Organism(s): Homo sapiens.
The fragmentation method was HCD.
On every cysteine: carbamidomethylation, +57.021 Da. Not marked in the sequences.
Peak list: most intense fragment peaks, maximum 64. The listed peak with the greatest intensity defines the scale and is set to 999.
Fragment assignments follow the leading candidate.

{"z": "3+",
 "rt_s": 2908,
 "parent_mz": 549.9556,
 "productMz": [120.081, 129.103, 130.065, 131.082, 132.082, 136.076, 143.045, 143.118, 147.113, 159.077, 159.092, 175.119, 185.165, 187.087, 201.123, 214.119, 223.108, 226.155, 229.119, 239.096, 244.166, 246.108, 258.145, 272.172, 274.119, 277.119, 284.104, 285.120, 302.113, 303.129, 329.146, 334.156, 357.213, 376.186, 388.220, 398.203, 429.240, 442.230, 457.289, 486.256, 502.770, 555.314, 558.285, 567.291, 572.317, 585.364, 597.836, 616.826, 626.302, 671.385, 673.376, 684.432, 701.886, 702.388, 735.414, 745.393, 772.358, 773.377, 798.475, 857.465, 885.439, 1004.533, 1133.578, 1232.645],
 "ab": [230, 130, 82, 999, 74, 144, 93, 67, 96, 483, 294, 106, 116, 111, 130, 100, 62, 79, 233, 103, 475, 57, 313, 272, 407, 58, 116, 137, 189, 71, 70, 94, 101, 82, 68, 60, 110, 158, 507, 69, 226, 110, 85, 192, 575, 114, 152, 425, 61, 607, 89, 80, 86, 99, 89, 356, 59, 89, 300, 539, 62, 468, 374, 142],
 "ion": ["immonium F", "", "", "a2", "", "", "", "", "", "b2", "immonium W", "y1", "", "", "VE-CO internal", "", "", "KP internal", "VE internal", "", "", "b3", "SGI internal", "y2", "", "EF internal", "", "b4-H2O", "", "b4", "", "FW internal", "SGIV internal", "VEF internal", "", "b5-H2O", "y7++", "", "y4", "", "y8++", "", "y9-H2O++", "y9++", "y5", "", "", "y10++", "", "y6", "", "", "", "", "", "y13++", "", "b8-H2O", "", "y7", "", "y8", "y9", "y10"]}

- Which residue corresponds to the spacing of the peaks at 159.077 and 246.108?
  The two peaks differ by 87.031; this matches serine (S), residue mass 87.032.

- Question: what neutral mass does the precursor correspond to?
  Subtract 1.00728 from the m/z and multiply the result by 3: 1646.845 Da.

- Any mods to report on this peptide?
  The answer is no.

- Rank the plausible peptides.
  * SASGIVEFWVDGKPR - 0.99

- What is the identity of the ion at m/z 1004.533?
  The peak at m/z 1004.533 is assigned to y8, which represents the last 8 residues (FWVDGKPR), charge 1+.

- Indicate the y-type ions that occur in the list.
  y1, y2, y4, y5, y6, y7, y8, y9, y10 and y13.